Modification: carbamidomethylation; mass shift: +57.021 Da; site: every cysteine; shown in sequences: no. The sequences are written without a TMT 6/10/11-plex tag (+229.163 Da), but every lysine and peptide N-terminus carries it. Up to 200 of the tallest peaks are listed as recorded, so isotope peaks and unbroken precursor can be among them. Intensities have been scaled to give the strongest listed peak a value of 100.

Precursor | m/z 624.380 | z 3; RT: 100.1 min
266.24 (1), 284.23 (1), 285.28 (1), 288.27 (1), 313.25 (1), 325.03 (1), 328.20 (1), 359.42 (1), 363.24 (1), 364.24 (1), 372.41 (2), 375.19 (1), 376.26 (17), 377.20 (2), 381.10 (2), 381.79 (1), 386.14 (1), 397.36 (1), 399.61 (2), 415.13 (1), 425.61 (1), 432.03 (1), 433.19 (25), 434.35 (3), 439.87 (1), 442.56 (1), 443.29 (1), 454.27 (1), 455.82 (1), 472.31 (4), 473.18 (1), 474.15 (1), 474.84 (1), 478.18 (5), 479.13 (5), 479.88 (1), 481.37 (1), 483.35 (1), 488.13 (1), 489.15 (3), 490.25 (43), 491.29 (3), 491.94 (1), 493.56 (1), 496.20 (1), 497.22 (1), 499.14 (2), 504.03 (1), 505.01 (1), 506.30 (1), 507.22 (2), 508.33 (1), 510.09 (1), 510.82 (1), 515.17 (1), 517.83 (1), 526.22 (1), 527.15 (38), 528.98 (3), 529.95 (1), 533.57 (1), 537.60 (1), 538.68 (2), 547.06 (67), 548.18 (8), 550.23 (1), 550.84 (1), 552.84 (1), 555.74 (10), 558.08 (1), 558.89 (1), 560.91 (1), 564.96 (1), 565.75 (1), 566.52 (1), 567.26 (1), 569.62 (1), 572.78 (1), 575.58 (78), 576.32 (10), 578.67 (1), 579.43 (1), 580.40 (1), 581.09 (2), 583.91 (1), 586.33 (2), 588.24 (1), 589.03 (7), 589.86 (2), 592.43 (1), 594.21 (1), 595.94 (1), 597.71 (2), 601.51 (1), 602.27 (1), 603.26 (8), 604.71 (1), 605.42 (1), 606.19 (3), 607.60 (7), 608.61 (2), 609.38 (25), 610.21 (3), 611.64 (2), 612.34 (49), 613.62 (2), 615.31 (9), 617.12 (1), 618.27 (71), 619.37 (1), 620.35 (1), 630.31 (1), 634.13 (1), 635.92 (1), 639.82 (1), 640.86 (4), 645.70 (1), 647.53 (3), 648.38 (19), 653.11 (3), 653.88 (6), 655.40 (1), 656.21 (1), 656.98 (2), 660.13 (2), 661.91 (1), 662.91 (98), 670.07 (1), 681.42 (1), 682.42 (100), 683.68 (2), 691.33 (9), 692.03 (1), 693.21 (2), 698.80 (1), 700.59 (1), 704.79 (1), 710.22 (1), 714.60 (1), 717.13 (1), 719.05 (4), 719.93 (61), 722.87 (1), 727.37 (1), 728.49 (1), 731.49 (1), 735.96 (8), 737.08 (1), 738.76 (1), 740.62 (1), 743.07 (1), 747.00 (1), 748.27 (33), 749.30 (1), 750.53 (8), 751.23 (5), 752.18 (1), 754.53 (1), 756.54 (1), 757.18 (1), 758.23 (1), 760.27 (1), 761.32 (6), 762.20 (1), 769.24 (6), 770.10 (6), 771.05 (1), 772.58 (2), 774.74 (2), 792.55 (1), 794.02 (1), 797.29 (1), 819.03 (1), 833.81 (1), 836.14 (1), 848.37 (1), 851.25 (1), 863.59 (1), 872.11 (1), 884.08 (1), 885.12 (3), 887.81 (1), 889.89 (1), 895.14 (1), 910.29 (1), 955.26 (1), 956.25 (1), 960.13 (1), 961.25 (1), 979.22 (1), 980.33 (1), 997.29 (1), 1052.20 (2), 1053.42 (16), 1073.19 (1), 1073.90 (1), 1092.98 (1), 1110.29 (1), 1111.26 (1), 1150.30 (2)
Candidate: EIEPVLSILTGGGK (0.99)
Mods: only the fixed ones
Explained intensity: 54%
Backbone bonds with an ion: 6 of 13
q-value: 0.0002
From protein: Nitric oxide synthase 1 (Nos1, Q9Z0J4)
Location: 203-216
Peak identities: 376.26 y1, 377.20 y1 13C, 433.19 y2, 434.35 y2 13C, 490.25 y3, 491.29 y3 13C, 555.74 b8²⁺, 603.26 b9-H2O²⁺, 612.34 b9²⁺, 618.27 prec-H2O³⁺, 648.38 y5, 653.88 b10-H2O²⁺, 662.91 b10²⁺, 682.42 b11-H2O²⁺, 691.33 b11²⁺ or y12-H2O²⁺, 719.93 b12²⁺, 748.27 b13²⁺, 761.32 y6, 762.20 y6 13C

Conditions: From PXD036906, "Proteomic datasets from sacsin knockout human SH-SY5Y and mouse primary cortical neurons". The sample was sourced from Mus musculus. The study asks how loss of sacsin, the protein mutated in the inherited cerebellar ataxia ARSACS, causes cellular deficits. Sacsin knockout and wild type human SH-SY5Y cells and mouse primary cortical neurons were profiled by proteome, phosphoproteome, kinome and surfaceome analyses. The single run here is a TMT-multiplexed primary neuron proteome search result that combines both genotypes. The protease here was trypsin. Frag. method: CID. Fragment tolerance: 0.5 m/z.